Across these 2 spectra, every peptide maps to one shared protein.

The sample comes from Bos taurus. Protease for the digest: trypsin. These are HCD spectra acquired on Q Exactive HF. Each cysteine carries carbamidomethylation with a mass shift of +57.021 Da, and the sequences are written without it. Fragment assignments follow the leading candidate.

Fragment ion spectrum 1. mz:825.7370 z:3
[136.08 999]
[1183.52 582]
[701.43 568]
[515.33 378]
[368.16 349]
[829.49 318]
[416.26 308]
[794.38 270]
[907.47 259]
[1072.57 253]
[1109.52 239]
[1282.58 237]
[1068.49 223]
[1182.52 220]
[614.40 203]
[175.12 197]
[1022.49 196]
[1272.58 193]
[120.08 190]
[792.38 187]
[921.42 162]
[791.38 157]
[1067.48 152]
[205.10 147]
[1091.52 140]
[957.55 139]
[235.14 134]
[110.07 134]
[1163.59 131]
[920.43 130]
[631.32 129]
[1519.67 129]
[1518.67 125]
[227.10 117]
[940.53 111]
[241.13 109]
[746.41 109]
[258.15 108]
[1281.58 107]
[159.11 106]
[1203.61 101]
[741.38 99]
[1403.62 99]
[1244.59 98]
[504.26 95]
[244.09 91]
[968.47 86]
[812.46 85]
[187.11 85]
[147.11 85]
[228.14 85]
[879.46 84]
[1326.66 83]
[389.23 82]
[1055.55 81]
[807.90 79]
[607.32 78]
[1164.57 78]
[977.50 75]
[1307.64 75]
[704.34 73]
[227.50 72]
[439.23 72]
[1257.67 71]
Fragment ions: 120.08 [imm. F] | 136.08 [imm. Y] | 159.11 [internal SV-CO] | 175.12 [y1] | 187.11 [internal SV] | 227.10 [internal PE] | 241.13 [b2-NH3] | 244.09 [internal DQ] | 258.15 [b2] | 416.26 [y4] | 515.33 [y5] | 614.40 [y6] | 631.32 [b5] | 701.43 [y7] | 794.38 [b6] | 812.46 [y8-NH3] | 829.49 [y8] | 907.47 [b7] | 940.53 [y9-NH3] | 957.55 [y9] | 1022.49 [b8] | 1055.55 [y10-NH3] | 1072.57 [y10] | 1091.52 [b9-H2O] | 1109.52 [b9] | 1203.61 [y11] | 1244.59 [a10] | 1272.58 [b10] | 1403.62 [b11] | 1518.67 [b12] | 1519.67 [b12 M+1]
Putative peptide: TRPEFYLN[Deamidated]SYMDQQSVVGAIR, secure, 99%

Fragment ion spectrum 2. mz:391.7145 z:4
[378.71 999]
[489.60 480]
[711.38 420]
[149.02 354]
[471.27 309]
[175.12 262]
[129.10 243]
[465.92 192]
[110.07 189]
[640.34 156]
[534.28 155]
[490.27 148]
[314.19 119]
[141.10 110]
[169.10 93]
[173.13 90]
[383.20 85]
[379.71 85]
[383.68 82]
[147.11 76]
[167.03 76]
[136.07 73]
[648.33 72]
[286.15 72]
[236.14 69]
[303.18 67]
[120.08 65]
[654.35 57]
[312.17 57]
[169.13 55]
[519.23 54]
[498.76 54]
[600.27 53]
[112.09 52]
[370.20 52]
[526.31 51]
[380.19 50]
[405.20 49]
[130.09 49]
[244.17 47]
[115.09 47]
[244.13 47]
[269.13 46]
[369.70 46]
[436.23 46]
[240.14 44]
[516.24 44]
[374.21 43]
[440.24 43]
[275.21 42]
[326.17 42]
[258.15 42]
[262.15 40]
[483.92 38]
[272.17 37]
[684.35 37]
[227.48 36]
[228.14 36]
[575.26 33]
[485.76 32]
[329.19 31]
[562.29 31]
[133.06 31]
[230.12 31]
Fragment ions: 112.09 [imm. R-NH3] | 141.10 [a2] | 169.10 [b2] | 175.12 [y1] | 236.14 [y5 2+] | 240.14 [b3] | 286.15 [y3-NH3] | 303.18 [y3] | 314.19 [y6 2+] | 329.19 [internal ATR] | 369.70 [y7-H2O 2+] | 370.20 [y7-NH3 2+] | 374.21 [y4] | 378.71 [y7 2+] | 383.20 [internal ERP] | 436.23 [y8 2+] | 465.92 [y13 3+] | 471.27 [y5] | 485.76 [y9 2+] | 489.60 [y14 3+] | 534.28 [y10 2+] | 654.35 [y12-NH3 2+]
Putative peptide: PAATRPVDERPAAGR, secure, 99%

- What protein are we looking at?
  Collagen alpha-3(VI) chain (COL6A3, E1BB91).